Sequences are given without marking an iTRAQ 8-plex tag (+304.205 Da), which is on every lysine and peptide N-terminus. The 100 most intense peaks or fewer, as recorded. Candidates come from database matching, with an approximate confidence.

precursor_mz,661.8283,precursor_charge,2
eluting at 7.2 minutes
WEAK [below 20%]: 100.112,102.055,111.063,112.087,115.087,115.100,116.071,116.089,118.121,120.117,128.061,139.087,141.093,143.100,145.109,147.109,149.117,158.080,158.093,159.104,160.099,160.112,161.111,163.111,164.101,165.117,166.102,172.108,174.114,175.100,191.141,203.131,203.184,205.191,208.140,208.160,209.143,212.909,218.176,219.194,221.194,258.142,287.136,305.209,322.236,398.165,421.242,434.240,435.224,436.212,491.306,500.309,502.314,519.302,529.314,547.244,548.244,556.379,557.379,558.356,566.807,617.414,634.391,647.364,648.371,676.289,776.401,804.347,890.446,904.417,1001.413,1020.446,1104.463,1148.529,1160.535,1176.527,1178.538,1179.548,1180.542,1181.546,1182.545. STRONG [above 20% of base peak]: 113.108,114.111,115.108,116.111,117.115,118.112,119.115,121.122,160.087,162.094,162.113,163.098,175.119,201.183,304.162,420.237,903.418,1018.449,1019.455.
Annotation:
175.119	y1 +R
304.162	y2 +E
547.244	y4 +NE
676.289	y5 +E
804.347	y6 +Q
903.418	y7 +V
420.237	b1 +D
519.302	b2 +V
647.364	b3 +Q
776.401	b4 +E
890.446	b5 +N
1148.529	b7 +EE
158.093	y1-17
287.136	y2-17
491.306	a2
102.055	imm. E
112.087	imm. R-17
305.209	whole tag
113.108	reporter ion
114.111	reporter ion
115.108	reporter ion
116.111	reporter ion
117.115	reporter ion
118.112	reporter ion
118.121	reporter ion
119.115	reporter ion
120.117	reporter ion
121.122	reporter ion
421.242	b1 13C
548.244	y4 13C
648.371	b3 13C
904.417	y7 13C
Best hit: DVQENEER
Confidence: 0.99
Alternatives: nothing close
Modified residues: only the fixed ones
Molecular formula: C46[13C]7H87N16[15N]O22
Error: +0.3 ppm
Bonds covered: 7 of 7
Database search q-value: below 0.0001

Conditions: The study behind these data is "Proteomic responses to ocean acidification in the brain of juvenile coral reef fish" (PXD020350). The specimen is from Acanthochromis polyacanthus. The sample: material: whole brain; time: juvenile, 5 weeks old; extract: protein, tryptic peptides, SCX fractionated; mixed channels: control and elevated CO2 (short-term, long-term, inter-generational) for sensitive and tolerant parental phenotypes. enzyme=trypsin. Run on Q Exactive HF.